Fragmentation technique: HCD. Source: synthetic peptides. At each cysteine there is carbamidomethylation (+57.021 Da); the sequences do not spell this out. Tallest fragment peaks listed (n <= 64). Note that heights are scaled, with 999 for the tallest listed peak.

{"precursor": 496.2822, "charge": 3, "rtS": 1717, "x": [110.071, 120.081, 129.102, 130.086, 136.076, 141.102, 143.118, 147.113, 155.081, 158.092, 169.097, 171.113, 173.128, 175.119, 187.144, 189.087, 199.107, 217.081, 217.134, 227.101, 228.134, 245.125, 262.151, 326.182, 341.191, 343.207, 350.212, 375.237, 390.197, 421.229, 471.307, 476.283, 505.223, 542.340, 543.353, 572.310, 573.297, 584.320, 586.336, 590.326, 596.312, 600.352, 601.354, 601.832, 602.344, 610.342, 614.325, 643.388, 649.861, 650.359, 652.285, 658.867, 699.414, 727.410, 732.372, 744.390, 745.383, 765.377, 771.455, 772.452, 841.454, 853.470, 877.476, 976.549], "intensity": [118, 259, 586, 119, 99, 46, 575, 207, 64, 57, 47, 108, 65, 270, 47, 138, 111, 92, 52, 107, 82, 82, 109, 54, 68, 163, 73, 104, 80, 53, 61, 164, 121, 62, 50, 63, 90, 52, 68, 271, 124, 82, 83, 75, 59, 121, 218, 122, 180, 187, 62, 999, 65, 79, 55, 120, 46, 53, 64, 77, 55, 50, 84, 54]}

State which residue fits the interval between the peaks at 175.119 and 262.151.
Peak-to-peak difference 87.032; matches serine (S), residue mass 87.032.

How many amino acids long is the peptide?
Length: 14 residues.

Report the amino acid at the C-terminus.
R (arginine).

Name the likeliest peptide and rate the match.
GLPSRVSSINTISR 0.99

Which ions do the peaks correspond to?
658.867: y12++, 143.118: a2, 590.326: y5, 175.119: y1, 614.325: int. PSRVSS, 650.359: y12-NH3++, 649.861: y12-H2O++, 476.283: y4, 343.207: y6-H2O++, 610.342: y11++, 262.151: y2, 171.113: b2, 375.237: y3, 573.297: y5-NH3, 877.476: y8, 228.134: int. IN, 245.125: y2-NH3, 601.832: y11-NH3++, 341.191: int. PSR, 572.310: y5-H2O, 158.092: y1-NH3, 976.549: y9
Probable co-eluting peptide: KGLGPFLQTAKPAR, charge 3, m/z 495.30; its peaks: 471.307: y4, 542.340: y5, 600.352: b6, 643.388: y6